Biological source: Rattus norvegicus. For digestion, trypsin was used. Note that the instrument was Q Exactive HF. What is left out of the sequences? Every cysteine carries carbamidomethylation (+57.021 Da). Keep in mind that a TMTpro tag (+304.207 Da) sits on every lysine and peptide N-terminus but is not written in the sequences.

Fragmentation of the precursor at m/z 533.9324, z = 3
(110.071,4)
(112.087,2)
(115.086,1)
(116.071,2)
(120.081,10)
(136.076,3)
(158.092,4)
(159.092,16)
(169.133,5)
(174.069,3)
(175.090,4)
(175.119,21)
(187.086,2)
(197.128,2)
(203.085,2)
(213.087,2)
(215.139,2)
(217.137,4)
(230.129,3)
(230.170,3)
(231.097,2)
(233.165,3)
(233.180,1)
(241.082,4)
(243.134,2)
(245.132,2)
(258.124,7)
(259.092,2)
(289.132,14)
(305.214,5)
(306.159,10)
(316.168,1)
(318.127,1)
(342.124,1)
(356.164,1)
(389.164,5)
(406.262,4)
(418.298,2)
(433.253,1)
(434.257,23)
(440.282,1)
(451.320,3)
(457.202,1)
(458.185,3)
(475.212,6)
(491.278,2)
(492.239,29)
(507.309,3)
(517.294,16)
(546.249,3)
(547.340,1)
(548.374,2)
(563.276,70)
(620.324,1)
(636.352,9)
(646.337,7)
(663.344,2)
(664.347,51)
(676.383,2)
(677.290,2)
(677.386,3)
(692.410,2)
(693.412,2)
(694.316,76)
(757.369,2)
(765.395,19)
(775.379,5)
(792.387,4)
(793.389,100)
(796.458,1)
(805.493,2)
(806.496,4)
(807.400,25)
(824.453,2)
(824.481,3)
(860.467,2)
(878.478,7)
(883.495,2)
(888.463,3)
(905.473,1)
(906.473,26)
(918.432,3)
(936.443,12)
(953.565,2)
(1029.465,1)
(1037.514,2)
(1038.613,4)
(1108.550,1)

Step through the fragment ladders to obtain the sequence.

The 3+ precursor ion, m/z 533.9324, has neutral mass 1598.775 Da.

y ions: C-terminus first, starting mass water plus a proton (19.018):
y1 175.119: +156.101 = R
y2 306.159: +131.040 = M
y3 492.239: +186.080 = W
y4 563.276: +71.037 = A
y5 694.316: +131.040 = M
y6 807.400: +113.084 = L/I
y7 936.443: +129.043 = E
MH+ - last y ion: 663.34 = residues not identified by this step

Beginning at a proton (1.007), read the b ions from the N-terminus:
b1 434.257: +433.250 = E with the terminal +304.21
b3 664.347: +230.090 = a mass that would fit E + T, or M + V
b4 793.389: +129.042 = E
b5 906.473: +113.084 = L/I
b6 1037.514: +131.041 = M
b7 1108.550: +71.036 = A
Between the last b ion and the whole peptide (MH+ - H2O): 473.22 = residues not identified by this step

Together the steps give E{230.090}ELMAWMR, with each open stretch written as its mass. I and L are not distinguished.

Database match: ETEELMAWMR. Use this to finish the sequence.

230.090 = TE (calculated 230.090)
Whole peptide: calculated 1598.776 Da, measured 1598.775.

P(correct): 99%
Explained peaks:
- y1, 175.119
- y2, 306.159
- y3, 492.239
- y4, 563.276
- y5, 694.316
- y6, 807.400
- y7, 936.443
- b1, 434.257
- b3, 664.347
- b4, 793.389
- b5, 906.473
- b6, 1037.514
- b7, 1108.550
- y1-17, 158.092
- y2-17, 289.132
- y3-17, 475.212
- y4-17, 546.249
- y5-17, 677.290
- y7-18, 918.432
- b2-18, 517.294
- b3-18, 646.337
- b4-18, 775.379
- b5-18, 888.463
- a1, 406.262
- a2, 507.309
- a3, 636.352
- a4, 765.395
- a5, 878.478
- internal-MA-28, 175.090
- internal-MA, 203.085
- internal-TE-18, 213.087
- internal-EL-28, 215.139
- internal-LM-28, 217.137
- internal-AW-28, 230.129
- internal-TE, 231.097
- internal-EE-18, 241.082
- internal-EL, 243.134
- internal-LM, 245.132
- internal-AW, 258.124
- internal-EE, 259.092
- internal-LMA, 316.168
- internal-WM, 318.127
- internal-MAW, 389.164
- immonium R-17, 112.087
- immonium W, 159.092
- intact tag, 305.214